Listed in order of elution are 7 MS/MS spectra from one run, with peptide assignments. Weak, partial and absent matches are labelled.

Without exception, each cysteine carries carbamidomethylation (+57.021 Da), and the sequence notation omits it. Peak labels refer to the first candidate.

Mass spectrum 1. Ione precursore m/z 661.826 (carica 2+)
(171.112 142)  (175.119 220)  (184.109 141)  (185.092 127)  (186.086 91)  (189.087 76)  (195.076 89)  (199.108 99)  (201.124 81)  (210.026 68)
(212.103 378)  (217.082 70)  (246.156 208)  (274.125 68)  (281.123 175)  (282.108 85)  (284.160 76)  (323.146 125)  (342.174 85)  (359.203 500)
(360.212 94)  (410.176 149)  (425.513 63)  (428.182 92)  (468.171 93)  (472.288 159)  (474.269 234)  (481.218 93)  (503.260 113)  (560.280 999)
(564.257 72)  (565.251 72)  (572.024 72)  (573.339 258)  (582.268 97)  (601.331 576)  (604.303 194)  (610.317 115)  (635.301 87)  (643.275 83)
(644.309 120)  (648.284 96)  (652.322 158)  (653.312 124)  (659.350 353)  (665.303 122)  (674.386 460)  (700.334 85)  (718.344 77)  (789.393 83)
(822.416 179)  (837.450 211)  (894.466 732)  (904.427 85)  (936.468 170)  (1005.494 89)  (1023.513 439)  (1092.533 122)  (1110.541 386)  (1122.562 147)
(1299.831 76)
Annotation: y1 175.119, a2 184.109, PS internal 185.092, SE-CO internal 189.087, b2-NH3 195.076, b2 212.103, SE internal 217.082, b3-H2O 281.123, b3-NH3 282.108, y3-NH3 342.174, y3 359.203, b4 428.182, b5-NH3 468.171, y4 472.288, y9-H2O^2 503.260, y5 573.339, y11^2 604.303, precursor-H2O^2 652.322, y6 674.386, y7 837.450, y8 894.466, y9-H2O 1005.494, y9 1023.513, y10-H2O 1092.533, y10 1110.541
Candidate sequences:
1. NPSEGYTTLPSR with an M+1 precursor	firm

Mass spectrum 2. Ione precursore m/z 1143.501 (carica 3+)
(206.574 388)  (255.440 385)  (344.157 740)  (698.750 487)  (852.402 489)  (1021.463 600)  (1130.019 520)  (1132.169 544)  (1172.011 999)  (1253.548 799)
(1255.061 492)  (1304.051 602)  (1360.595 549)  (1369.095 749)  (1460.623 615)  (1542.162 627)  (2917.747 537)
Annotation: b4 344.157, y18^2 852.402, y24^2 1172.011, y25^2 1253.548, y26^2 1304.051, b27-NH3^2 1369.095, y29^2 1460.623, y30^2 1542.162
Candidate sequences:
1. GTNAYGQQTYSSQSSYGQSLGHGYSGSSAGGPER with an M+2 precursor	tentative

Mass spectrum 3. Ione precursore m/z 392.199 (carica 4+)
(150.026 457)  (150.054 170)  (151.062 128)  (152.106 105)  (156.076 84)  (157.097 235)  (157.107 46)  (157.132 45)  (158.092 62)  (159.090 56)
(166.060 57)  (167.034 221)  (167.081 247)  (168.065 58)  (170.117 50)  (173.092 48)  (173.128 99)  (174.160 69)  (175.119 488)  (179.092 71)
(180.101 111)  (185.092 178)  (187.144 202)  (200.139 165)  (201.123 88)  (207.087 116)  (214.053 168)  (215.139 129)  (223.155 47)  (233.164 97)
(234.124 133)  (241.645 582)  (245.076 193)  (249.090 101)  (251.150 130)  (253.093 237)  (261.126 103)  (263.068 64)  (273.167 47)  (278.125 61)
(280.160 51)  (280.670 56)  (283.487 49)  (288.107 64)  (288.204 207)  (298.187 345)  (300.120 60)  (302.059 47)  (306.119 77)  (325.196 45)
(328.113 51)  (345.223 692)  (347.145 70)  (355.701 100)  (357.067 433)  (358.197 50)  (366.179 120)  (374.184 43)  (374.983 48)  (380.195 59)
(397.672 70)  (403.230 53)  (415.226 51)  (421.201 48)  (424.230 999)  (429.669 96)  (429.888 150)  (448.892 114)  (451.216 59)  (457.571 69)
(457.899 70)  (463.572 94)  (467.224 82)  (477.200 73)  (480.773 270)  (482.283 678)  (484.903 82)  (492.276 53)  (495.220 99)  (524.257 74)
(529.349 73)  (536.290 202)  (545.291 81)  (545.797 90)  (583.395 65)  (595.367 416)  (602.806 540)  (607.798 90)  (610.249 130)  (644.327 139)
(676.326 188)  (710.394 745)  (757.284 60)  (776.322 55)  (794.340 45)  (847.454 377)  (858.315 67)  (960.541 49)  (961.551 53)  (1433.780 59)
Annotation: y1-H2O 157.107, y1-NH3 158.092, y1 175.119, a2 200.139, y4^2 241.645, y2 288.204, y5^2 298.187, y3 345.223, y6^2 355.701, EVH internal 366.179, y7-H2O^2 415.226, y7^2 424.230, y4 482.283, y5 595.367, y6 710.394, y7 847.454
Candidate sequences:
1. LNM[+15.9949]DEVHDIHGLR with an M+1 precursor	good
2. LN[+0.9840]M[+15.9949]DEVHDIHGLR	speculative
Either deamidation, or the instrument picked a heavier isotope.

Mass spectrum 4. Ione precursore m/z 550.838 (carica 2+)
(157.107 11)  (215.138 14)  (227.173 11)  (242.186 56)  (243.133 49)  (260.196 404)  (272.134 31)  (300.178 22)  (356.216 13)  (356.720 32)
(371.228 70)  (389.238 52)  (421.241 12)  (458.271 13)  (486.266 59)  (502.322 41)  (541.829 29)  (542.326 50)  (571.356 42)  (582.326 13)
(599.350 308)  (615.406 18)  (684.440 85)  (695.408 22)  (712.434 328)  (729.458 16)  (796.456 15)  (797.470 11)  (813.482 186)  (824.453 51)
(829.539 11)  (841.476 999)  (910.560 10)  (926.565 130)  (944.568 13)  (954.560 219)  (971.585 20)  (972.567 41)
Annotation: EL-CO internal 215.138, LL internal 227.173, y2-H2O 242.186, EL internal 243.133, y2 260.196, b5^2 300.178, LEL internal 356.216, b7^2 421.241, a4 458.271, b4 486.266, y4 502.322, precursor-H2O^2 541.829, precursor-NH3^2 542.326, a5 571.356, b5-NH3 582.326, b5 599.350, y5 615.406, a7 813.482, b7-NH3 824.453, b7 841.476, a8 926.565, b8 954.560
Candidate sequences:
1. LSRELELLK	fair
2. RILSLEEIK	speculative

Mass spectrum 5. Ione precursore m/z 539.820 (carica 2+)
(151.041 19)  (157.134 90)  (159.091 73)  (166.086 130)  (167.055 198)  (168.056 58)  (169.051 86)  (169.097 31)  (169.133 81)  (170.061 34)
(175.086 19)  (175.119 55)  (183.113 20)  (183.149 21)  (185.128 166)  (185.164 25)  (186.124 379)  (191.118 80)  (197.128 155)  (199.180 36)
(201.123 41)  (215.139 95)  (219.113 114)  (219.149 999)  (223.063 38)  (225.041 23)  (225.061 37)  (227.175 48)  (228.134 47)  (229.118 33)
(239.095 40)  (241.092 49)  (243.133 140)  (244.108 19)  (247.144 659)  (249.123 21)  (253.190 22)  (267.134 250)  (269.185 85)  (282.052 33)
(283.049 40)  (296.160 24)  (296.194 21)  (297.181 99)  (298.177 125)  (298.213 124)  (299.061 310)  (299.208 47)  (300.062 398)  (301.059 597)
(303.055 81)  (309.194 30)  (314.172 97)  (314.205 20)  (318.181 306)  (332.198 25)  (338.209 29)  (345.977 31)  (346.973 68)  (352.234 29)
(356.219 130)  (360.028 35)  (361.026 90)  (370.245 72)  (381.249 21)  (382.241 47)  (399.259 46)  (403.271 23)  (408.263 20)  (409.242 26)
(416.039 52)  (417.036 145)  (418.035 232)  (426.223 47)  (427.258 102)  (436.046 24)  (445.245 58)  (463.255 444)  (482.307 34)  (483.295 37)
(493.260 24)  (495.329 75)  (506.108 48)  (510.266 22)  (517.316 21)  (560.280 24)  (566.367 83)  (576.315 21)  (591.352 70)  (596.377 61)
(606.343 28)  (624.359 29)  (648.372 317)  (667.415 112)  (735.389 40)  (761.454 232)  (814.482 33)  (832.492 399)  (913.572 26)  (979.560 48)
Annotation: y1 166.086, a2 219.149, b2 247.144, y2-H2O 249.123, y2 267.134, PVT internal 298.177, LGK internal 299.208, b3 318.181, FAL internal 332.198, ALGK internal 370.245, y4-H2O 445.245, y4 463.255, y5 591.352, y6 648.372, y7 761.454, y8-H2O 814.482, y8 832.492, y9 979.560
Candidate sequences:
1. VFALGKPVTF	firm

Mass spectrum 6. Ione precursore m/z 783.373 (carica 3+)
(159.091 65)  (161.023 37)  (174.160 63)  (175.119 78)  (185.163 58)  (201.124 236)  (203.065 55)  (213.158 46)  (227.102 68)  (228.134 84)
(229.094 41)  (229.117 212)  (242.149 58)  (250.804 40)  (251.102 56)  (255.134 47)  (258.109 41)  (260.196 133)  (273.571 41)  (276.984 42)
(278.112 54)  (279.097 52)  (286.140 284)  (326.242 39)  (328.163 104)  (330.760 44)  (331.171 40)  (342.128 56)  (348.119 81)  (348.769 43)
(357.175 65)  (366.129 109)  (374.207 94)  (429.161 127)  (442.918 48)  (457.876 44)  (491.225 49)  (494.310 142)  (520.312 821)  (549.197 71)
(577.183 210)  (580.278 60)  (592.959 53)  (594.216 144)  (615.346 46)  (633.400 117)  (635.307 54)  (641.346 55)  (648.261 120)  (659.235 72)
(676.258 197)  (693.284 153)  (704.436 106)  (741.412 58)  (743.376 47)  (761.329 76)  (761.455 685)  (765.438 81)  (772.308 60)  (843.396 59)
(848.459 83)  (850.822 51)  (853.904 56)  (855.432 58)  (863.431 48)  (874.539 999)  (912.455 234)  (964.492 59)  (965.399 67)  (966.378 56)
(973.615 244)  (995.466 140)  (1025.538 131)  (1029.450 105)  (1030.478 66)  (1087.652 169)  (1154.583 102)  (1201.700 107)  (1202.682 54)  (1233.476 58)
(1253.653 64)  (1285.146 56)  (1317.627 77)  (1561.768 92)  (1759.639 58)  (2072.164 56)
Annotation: a2 201.124, b2 229.117, EGA internal 258.109, y2 260.196, b3 286.140, PED internal 342.128, b4 357.175, PEDS internal 429.161, y4 494.310, y5 641.346, y8-CH4SO 848.459, y7 855.432, y8 912.455, y17^2 995.466, y9 1025.538, b10 1029.450, y10 1154.583, y11-CH4SO 1253.653, y11 1317.627, y13 1561.768
Candidate sequences:
1. VEGAPEDSPFYELGDVM[+15.9949]PHLK with an M+2 precursor	firm

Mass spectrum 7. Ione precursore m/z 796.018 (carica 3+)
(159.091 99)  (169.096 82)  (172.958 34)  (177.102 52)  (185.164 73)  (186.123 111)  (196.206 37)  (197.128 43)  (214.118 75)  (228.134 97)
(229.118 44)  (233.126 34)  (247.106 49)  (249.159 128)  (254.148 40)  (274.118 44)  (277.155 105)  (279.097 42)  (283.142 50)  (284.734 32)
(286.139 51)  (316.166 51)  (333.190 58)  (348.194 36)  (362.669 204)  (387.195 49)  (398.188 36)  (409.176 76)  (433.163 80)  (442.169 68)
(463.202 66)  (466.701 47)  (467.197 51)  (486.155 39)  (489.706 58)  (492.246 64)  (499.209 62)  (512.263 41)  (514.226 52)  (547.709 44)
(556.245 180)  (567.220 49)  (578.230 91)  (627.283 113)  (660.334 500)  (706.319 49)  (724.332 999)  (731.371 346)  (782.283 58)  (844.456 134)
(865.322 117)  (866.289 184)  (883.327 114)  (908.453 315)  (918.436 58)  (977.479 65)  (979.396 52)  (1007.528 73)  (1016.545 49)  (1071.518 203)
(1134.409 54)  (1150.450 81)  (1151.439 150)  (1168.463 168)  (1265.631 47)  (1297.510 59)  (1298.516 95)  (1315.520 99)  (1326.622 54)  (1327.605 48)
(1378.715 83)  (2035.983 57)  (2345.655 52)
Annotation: AP internal 169.096, LD internal 229.118, YI-CO internal 249.159, b2-H2O 274.118, YI internal 277.155, LDG internal 286.139, YIA internal 348.194, y6^2 362.669, y7^2 398.188, PSFM internal 463.202, PSFMD internal 578.230, y5 627.283, y6-H2O 706.319, y6 724.332, b6 782.283, b7-H2O 865.322, b7-NH3 866.289, b7 883.327, y8 908.453, b8-NH3 979.396, y9 1071.518, b10-H2O 1150.450, b10-NH3 1151.439, b10 1168.463, b11-H2O 1297.510, b11-NH3 1298.516, b11 1315.520
Candidate sequences:
1. QYNM[+15.9949]DNTLDGFYIAPSFMDK	good

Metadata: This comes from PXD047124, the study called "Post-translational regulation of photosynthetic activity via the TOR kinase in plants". Material from Nicotiana benthamiana was analysed. The study asks how TOR kinase regulates the chloroplast ppGpp synthase RSH3. Proteomic runs in Nicotiana benthamiana leaves test proximity labelling of proteins by TurboID-LST8 against a TurboID-YFP control (with or without co-expressed RSH3-GFP, 30 min or 2 h biotin). They also map phosphosites on immunoprecipitated RSH3 N-terminal region-GFP after TOR inhibition with AZD-8055 or a mock control. Recorded for this sample: material: leaf; treatment: biotin labelling; time: 30 min; extract: streptavidin enrichment of biotinylated proteins. The proteins underwent trypsin digestion. The instrument in this experiment was Q Exactive; ions were fragmented by HCD.